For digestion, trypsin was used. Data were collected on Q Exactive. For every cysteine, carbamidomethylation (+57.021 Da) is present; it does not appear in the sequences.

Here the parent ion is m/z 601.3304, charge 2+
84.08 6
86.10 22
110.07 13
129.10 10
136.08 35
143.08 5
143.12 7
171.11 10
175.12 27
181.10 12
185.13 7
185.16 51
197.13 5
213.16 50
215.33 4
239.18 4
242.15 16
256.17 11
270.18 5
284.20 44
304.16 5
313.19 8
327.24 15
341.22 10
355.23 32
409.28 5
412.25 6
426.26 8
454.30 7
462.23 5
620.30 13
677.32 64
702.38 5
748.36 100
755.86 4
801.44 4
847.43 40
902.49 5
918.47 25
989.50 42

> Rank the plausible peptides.
VLAAVAGGTGTER
Confidence: 0.99

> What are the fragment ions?
86.10: immonium L/I, 143.08: int. AA, 143.12: int. AV-CO, 171.11: int. AV, 175.12: y1, 185.13: int. LA, 185.16: a2, 213.16: b2, 242.15: int. AAV, 256.17: int. LAA, 284.20: b3, 304.16: y2, 313.19: int. AAVA, 327.24: a4, 355.23: b4, 454.30: b5, 462.23: y4, 620.30: y6, 677.32: y7, 748.36: y8, 847.43: y9, 918.47: y10, 989.50: y11